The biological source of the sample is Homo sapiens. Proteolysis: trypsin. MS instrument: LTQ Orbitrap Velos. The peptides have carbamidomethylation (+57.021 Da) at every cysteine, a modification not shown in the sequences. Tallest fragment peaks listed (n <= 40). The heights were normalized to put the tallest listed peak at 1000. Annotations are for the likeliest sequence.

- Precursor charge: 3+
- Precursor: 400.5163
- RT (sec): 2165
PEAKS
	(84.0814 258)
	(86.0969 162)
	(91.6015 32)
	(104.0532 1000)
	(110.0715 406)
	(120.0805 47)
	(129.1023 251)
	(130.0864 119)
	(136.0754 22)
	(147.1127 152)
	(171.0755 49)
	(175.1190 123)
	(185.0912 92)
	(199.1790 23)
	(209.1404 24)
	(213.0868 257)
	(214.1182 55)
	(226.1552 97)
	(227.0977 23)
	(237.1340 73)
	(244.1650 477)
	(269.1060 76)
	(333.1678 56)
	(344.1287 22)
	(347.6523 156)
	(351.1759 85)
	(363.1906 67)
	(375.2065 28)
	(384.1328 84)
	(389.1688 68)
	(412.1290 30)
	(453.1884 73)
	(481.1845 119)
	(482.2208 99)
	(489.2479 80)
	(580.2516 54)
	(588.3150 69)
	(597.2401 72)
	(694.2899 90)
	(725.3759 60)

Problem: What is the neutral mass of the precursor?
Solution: Take the m/z, subtract 1.00728, multiply what remains by 3, and you get 1198.527 Da.

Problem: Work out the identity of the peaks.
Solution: 147.1127: y1 +K; 244.1650: y2 +P; 375.2065: y3 +M; 489.2479: y4 +N; 588.3150: y5 +V; 725.3759: y6 +H; 363.1906: y6^2; 344.1287: b3 +MPD; 129.1023: y1-18; 130.0864: y1-17; 226.1552: y2-18; 185.0912: PD-28 internal; 209.1404: HV-28 internal; 213.0868: PD internal; 214.1182: VN internal; 237.1340: HV internal; 269.1060: MH internal; 351.1759: HVN internal; 384.1328: DMH internal; 481.1845: PDMH internal; 482.2208: MHVN internal; 580.2516: PDMHV internal; 84.0814: imm K-17; 104.0532: imm M; 110.0715: imm H

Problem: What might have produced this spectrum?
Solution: {"MPDMHVNMPK": "99%"}